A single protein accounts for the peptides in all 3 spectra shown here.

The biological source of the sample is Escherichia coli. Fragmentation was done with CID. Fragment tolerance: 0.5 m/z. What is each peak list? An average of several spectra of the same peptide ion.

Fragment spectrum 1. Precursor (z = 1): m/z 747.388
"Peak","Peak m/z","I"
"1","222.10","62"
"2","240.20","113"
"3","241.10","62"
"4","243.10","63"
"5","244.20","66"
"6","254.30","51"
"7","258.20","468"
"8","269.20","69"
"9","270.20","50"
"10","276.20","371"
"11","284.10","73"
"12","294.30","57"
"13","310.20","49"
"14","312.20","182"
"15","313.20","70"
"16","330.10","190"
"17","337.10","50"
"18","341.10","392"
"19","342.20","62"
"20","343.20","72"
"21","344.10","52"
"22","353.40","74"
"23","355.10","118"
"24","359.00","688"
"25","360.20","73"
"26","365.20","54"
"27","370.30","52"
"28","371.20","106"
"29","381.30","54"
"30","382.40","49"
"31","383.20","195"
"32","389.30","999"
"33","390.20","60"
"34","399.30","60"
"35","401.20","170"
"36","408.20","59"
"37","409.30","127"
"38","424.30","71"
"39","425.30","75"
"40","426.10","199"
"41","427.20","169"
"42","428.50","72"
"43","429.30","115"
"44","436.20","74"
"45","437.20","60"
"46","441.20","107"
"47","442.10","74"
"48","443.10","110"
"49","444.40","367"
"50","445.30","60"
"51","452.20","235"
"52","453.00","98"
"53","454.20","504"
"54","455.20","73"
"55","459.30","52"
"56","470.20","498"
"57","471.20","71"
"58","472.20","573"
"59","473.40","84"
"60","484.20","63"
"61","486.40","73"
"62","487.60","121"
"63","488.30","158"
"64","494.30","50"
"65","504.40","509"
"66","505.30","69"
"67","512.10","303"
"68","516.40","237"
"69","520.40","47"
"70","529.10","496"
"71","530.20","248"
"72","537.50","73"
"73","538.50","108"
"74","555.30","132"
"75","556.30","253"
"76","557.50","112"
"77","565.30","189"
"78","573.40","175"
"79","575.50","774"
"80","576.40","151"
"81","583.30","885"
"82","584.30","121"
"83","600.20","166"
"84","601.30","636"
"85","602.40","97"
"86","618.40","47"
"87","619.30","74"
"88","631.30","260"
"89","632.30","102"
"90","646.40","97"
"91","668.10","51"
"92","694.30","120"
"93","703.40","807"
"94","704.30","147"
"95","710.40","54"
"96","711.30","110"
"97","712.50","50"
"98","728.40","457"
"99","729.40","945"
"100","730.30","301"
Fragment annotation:
276.20	y2
389.30	y3
504.40	y4
575.50	y5
646.40	y6
359.00	b4
472.20	b5
601.30	b6
341.10	b4-H2O
454.20	b5-H2O
583.30	b6-H2O
444.40	a5
573.40	a6
729.40	prec-H2O
390.20	y3 isotope
455.20	b5-H2O isotope
473.40	b5 isotope
505.30	y4 isotope
576.40	y5 isotope
584.30	b6-H2O isotope
602.40	b6 isotope
Candidate: TAADIEK
Confidence: 0.99

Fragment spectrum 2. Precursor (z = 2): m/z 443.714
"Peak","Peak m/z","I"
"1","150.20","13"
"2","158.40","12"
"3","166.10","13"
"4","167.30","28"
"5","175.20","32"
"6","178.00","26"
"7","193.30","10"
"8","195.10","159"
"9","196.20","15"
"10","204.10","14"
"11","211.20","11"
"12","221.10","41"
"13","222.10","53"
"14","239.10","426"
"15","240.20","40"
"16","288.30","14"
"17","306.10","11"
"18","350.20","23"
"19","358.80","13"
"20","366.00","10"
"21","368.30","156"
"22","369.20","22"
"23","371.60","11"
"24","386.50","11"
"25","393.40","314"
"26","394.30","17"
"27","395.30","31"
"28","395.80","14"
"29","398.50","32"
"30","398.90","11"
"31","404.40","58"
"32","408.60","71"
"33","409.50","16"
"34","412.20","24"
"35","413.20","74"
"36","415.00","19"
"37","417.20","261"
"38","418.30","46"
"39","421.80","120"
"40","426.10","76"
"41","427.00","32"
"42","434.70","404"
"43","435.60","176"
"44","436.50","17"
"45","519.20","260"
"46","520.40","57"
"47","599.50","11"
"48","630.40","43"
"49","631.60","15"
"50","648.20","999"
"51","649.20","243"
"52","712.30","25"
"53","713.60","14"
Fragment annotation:
175.20	y1
519.20	y4
648.20	y5
393.40	y6^2
239.10	b2
368.30	b3
712.30	b6
630.40	y5-H2O
221.10	b2-H2O
350.20	b3-H2O
434.70	prec-H2O^2
369.20	b3 isotope
631.60	y5-H2O isotope
649.20	y5 isotope
Candidate: THEAC(cam)IR
Confidence: 0.99

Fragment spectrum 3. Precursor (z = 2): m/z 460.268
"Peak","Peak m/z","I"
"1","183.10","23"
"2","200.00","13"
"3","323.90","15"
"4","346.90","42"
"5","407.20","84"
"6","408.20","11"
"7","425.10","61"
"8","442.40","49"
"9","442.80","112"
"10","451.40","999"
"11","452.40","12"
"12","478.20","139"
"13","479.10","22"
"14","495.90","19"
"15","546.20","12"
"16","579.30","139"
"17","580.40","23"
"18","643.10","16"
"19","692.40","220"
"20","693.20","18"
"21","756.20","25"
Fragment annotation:
407.20	y3
478.20	y4
579.30	y5
692.40	y6
346.90	y6^2
442.40	b4
425.10	b4-NH3
451.40	prec-H2O^2
408.20	y3 isotope
479.10	y4 isotope
580.40	y5 isotope
Candidate: QVLTAM(ox)IK
Confidence: 0.99

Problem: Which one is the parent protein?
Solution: 2-methylcitrate dehydratase (prpD, P77243).

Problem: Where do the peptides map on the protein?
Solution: QVLTAMIK (143-150), TAADIEK (313-319), THEACIR (324-330).

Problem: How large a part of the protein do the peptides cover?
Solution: A total of 22 of 483 residues (5%).